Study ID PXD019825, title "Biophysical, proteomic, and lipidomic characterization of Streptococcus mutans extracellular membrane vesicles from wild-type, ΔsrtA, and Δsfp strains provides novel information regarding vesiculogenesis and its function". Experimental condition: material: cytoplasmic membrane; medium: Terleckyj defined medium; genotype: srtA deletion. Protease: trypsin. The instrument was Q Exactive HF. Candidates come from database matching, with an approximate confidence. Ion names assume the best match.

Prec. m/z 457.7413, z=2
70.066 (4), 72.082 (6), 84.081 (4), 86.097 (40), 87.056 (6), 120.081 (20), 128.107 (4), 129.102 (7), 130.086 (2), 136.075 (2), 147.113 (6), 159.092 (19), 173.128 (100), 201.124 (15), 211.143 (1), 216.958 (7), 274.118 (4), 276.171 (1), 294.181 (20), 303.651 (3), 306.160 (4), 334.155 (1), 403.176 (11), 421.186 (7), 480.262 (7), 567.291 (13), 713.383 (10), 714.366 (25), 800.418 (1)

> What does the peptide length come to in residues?
7 residues in total.

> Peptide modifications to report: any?
No, none.

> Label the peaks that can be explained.
y1 = 147.113 | y2 = 294.181 | y3 = 480.262 | y4 = 567.291 | y5 = 714.366 | b2 = 201.124 | y1-H2O = 129.102 | y1-NH3 = 130.086 | y2-H2O = 276.171 | a2 = 173.128 | internal SW = 274.118 | internal WF-CO = 306.160 | internal WF = 334.155 | internal FSW-H2O = 403.176 | internal FSW = 421.186 | imm(K-NH3) = 84.081 | imm(L/I) = 86.097 | imm(F) = 120.081 | imm(W) = 159.092

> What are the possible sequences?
{"SLFSWFK": "confident"}

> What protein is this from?
Uncharacterized protein (IGS65_004135, A0AAX1K4L5), residues 2 to 8.

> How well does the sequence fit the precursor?
The theoretical m/z is 457.7422, which gives an error of -1.9 ppm.

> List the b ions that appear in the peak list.
b2.